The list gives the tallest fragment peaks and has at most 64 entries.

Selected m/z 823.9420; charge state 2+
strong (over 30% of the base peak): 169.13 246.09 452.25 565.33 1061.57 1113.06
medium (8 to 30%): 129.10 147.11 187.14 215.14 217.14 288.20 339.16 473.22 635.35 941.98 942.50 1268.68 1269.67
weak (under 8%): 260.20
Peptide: TLEELPQAARDYIK
Estimated confidence: high, 90%
Mods: none
Elemental formula: C73H119N19O24
Precursor mass error: +1.2 ppm
Explained intensity: 31%
Backbone bonds with an ion: 5 of 13
From protein: Adenylosuccinate synthetase (purA, Q88DD8)
Residues: 387-400
Protein's organism: Pseudomonas putida
Precursor neutral mass: 1645.869 Da
Order not fixed by the main ion series: T1-L2, P6-Y12
Peaks accounted for:
* 129.10 = y1-H2O
* 147.11 = y1
* 187.14 = a2
* 215.14 = b2
* 260.20 = y2
* 473.22 = b4
* 1061.57 = y9

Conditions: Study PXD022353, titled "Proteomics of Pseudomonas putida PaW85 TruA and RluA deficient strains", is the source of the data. In terms of species, the sample is from Pseudomonas putida KT2440. The sample: strain: PaW85 (KT2440 isogenic); material: whole cells; genotype: truA deletion; medium: M9 glucose + casamino acids; time: mid-log phase. Protease used: trypsin. These spectra were measured on LTQ Orbitrap XL.